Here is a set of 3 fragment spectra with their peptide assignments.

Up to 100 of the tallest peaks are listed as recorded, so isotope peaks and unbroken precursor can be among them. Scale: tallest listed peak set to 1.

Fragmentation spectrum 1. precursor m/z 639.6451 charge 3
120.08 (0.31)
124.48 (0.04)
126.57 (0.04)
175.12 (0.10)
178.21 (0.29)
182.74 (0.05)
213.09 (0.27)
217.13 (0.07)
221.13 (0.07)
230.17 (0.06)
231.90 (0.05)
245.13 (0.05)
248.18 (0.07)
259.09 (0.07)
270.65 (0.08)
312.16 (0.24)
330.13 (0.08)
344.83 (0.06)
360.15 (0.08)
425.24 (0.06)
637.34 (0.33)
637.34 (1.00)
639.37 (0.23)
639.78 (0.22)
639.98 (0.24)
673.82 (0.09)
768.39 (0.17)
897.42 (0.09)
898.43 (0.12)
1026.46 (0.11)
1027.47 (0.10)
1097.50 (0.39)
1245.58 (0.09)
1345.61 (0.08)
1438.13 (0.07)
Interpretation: FPDVLTFAEEMPHIDR [0.99]
Matched peaks:
- 175.12: y1
- 270.65: y4 2+
- 637.34: y5
- 768.39: y6
- 897.42: y7
- 1026.46: y8
- 1097.50: y9
- 1345.61: y11
- 245.13: b2
- 360.15: b3
- 217.13: a2
- 312.16: int(PDV)
- 330.13: int(AEE)
- 425.24: int(PDVL)
- 120.08: F immonium

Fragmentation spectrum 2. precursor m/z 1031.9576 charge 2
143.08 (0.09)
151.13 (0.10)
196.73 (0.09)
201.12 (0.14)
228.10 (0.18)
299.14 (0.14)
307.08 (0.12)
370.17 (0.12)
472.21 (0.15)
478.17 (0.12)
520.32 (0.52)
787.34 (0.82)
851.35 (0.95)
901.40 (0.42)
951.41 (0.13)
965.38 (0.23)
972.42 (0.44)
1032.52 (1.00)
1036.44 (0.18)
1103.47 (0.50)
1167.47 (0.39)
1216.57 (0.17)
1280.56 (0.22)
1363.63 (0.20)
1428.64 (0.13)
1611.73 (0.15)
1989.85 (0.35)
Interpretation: AASSAFTFLMANPDDETM[Oxidation]K [0.90]
Matched peaks:
- 851.35: y7
- 965.38: y8
- 1036.44: y9
- 1167.47: y10
- 1280.56: y11
- 143.08: b2
- 787.34: y7-CH4SO
- 901.40: y8-CH4SO
- 1103.47: y10-CH4SO
- 1611.73: y14-CH4SO
- 299.14: b4-H2O
- 370.17: b5-H2O

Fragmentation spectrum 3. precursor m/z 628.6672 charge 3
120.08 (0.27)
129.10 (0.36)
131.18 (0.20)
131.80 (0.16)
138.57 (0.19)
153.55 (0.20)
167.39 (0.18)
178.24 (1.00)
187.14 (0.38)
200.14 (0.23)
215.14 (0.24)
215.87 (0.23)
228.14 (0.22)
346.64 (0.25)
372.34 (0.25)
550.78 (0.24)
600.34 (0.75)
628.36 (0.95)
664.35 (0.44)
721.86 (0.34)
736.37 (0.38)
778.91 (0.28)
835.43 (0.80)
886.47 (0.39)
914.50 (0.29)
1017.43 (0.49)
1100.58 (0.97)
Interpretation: LTNLDNLGEGEKPQLSR [0.90]
Matched peaks:
- 600.34: y5
- 914.50: y8
- 1100.58: y10
- 550.78: y10 2+
- 664.35: y12 2+
- 721.86: y13 2+
- 835.43: y15 2+
- 215.14: b2
- 187.14: a2

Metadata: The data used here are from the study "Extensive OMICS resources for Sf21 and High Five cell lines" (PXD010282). The study's record names Spodoptera frugiperda and Trichoplusia ni. Protein digestion was performed with trypsin. Fragment peaks have been charge-reduced to 1+ wherever their charge could be determined.